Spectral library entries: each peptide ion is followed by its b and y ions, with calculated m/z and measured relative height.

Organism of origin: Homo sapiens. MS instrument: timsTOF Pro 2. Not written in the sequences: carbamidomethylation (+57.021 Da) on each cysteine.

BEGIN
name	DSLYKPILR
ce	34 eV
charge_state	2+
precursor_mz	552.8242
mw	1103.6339
          m/z    intensidad    asignación
-----------------------------------------
      498.340          1.00            y4
      626.435          0.67            y5
      789.498          0.78            y6
      902.582          0.30            y7
      989.614          0.28            y8
END

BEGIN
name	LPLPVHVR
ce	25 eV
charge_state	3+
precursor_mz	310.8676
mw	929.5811
          m/z    intensidad    asignación
-----------------------------------------
      274.187          0.09            y2
      411.246          0.86            y3
      510.315          0.71            y4
      607.367          0.70            y5
      720.452          1.00            y6
END

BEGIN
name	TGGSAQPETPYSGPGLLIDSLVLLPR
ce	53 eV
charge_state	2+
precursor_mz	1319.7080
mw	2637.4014
          m/z    intensidad    asignación
-----------------------------------------
      502.226          0.73            b6
      829.369          1.00            b9
      912.551          0.75            y8
     1089.485          0.11           b11
     1405.878          0.42           y13
END

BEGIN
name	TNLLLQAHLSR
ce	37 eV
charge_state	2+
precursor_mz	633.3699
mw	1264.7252
          m/z    intensidad    asignación
-----------------------------------------
      216.098          1.00            b2
      329.182          0.77            b3
      442.266          0.86            b4
      512.294          0.84            y4
      555.350          0.42            b5
      583.331          0.27            y5
      711.390          0.78            y6
      824.474          0.63            y7
      891.505          0.23            b8
      937.558          0.70            y8
     1050.642          0.10            y9
     1164.685          0.44           y10
END

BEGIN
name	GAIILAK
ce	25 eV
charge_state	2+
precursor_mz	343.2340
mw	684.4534
          m/z    intensidad    asignación
-----------------------------------------
      218.150          0.85            y2
      331.234          1.00            y3
      355.234          0.32            b4
      444.318          0.82            y4
      557.402          0.98            y5
      628.439          0.39            y6
END

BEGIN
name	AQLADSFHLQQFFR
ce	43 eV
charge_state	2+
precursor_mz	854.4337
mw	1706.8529
          m/z    intensidad    asignación
-----------------------------------------
      313.187          0.87            b3
      469.256          1.00            y3
      499.251          0.74            b5
      586.283          0.67            b6
      597.314          0.29            y4
      725.373          0.93            y5
      733.352          0.93            b7
      838.457          0.52            y6
      870.410          0.77            b8
      975.516          0.69            y7
      983.495          0.07            b9
     1111.553          0.46           b10
     1122.584          0.43            y8
     1209.616          0.62            y9
     1239.612          0.36           b11
     1324.643          0.60           y10
     1395.680          0.71           y11
     1508.765          0.35           y12
     1533.749          0.63           b13
END

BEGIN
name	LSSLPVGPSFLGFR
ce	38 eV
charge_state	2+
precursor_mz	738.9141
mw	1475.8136
          m/z    intensidad    asignación
-----------------------------------------
      288.155          0.89            b3
      322.187          0.36            y2
      401.239          0.40            b4
      492.293          0.32            y4
      498.292          0.34            b5
      597.361          0.65            b6
      639.361          0.59            y5
      654.382          0.23            b7
      726.393          0.26            y6
      823.446          0.54            y7
      880.468          0.53            y8
      979.536          0.40            y9
     1076.589          1.00           y10
     1276.705          0.30           y12
END

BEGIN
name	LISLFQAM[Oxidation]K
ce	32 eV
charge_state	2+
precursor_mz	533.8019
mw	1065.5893
          m/z    intensidad    asignación
-----------------------------------------
      294.148          0.53            y2
      314.207          0.53            b3
      365.185          0.29            y3
      493.244          0.35            y4
      640.312          0.66            y5
      702.419          0.13            b6
      753.396          0.33            y6
      840.428          1.00            y7
      953.512          0.53            y8
END

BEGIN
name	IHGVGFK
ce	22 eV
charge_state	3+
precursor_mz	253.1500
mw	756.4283
          m/z    intensidad    asignación
-----------------------------------------
      251.150          0.36            b2
      294.181          0.61            y2
      308.172          1.00            b3
      351.203          0.59            y3
      407.240          0.46            b4
      507.293          0.42            y5
END

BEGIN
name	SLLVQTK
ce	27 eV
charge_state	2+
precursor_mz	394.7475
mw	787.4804
          m/z    intensidad    asignación
-----------------------------------------
      248.160          0.93            y2
      376.219          0.97            y3
      475.287          1.00            y4
      588.372          0.76            y5
      701.456          0.64            y6
END

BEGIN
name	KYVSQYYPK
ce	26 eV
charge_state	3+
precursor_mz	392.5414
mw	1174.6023
          m/z    intensidad    asignación
-----------------------------------------
      244.166          1.00            y2
      391.234          0.40            b3
      407.229          0.49            y3
      478.266          0.68            b4
      524.261          0.21          y8^2
      570.292          0.56            y4
      606.325          0.16            b5
      769.388          0.28            b6
      785.383          0.29            y6
END

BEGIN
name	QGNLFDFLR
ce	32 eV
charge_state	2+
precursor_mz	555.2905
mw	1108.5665
          m/z    intensidad    asignación
-----------------------------------------
      300.130          0.62            b3
      413.214          0.42            b4
      435.271          0.42            y3
      550.298          0.92            y4
      560.283          0.04            b5
      697.367          1.00            y5
      810.451          0.48            y6
      924.494          0.46            y7
      935.462          0.14            b8
      981.515          0.55            y8
END

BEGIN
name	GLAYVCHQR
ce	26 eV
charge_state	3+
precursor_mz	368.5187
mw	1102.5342
          m/z    intensidad    asignación
-----------------------------------------
      303.178          0.45            y2
      350.171          0.65          y5^2
      431.703          0.51          y6^2
      440.236          0.62            y3
      467.222          0.53          y7^2
      600.267          1.00            y4
      699.336          0.73            y5
      862.399          0.15            y6
END

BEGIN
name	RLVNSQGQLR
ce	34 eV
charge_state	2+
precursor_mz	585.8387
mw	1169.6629
          m/z    intensidad    asignación
-----------------------------------------
      369.261          0.49            b3
      570.336          0.41            b5
      601.342          1.00            y5
      688.374          0.44            y6
      698.394          0.48            b6
      755.416          0.33            b7
      802.417          0.42            y7
      883.474          0.39            b8
      901.485          0.06            y8
      996.559          0.32            b9
     1014.569          0.58            y9
END